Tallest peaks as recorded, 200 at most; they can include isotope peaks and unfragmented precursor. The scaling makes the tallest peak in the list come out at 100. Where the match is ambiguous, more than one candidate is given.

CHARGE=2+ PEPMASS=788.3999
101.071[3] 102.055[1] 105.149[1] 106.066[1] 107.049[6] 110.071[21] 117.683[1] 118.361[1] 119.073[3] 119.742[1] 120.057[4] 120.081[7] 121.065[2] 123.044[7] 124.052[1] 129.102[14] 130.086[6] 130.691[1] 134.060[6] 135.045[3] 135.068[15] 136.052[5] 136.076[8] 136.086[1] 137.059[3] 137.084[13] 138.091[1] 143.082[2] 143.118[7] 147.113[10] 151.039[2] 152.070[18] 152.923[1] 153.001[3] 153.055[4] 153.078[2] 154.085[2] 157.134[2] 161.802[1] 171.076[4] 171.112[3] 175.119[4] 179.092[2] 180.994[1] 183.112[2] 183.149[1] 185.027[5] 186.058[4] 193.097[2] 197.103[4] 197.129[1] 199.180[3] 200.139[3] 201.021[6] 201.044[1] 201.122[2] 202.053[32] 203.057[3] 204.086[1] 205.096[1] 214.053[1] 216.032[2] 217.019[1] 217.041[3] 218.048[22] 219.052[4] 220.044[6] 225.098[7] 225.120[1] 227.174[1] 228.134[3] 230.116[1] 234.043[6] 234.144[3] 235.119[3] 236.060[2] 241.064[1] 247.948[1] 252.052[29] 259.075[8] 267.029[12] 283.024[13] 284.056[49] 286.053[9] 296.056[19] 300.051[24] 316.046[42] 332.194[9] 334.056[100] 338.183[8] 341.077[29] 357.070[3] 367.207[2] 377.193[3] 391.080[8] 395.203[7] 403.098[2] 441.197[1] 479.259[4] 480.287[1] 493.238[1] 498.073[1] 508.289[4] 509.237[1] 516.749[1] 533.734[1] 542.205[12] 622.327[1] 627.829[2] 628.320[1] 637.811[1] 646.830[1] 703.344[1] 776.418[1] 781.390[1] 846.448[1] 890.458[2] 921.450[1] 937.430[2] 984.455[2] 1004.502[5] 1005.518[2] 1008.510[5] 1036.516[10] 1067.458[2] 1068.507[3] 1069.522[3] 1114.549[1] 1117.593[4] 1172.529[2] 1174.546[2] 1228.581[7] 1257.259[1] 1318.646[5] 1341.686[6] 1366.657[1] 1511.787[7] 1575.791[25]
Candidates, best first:
1) AVSHLNNTM(ox)LFGQK	90%
Molecular formula: C68H110N20O21S | Theoretical neutral mass: 1574.7875 Da | Precursor mass error: -1.4 ppm | Share of listed intensity explained: 17% | Bonds covered: 9 of 13 | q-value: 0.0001 | Organism: Danio rerio | Order taken from the database: A1-V2, N7-M9, G12-Q13
Peaks accounted for: 1575.791: p; 110.071: imm H; 129.102: y1-H2O; 147.113: y1; 332.194: y3; 120.081: imm F; 143.118: a2; 395.203: b4; 1341.686: y12-CH4SO; 130.086: y1-NH3; 1318.646: y11; 479.259: y4; 1117.593: y10-CH4SO; 508.289: b5; 1068.507: y9; 377.193: b4-H2O; 171.112: b2; 101.071: imm Q; 937.430: y8-NH3; 984.455: b9; 367.207: a4; 703.344: y12²⁺; 622.327: b6

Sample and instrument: The sample under study is from Danio rerio. The study tests how loss of Opa1, the gene behind autosomal optic atrophy, affects mitochondrial proteins in vivo, using zebrafish opa1 crispant larvae. Heads of opa1 crispant and buffer-injected control larvae at about 123 hours post fertilisation were compared by label-free proteomics. The sample: material: larval heads. Proteins were digested with trypsin. MS instrument: Q Exactive. Where isotope peaks gave a fragment's charge, it was converted to its singly charged m/z.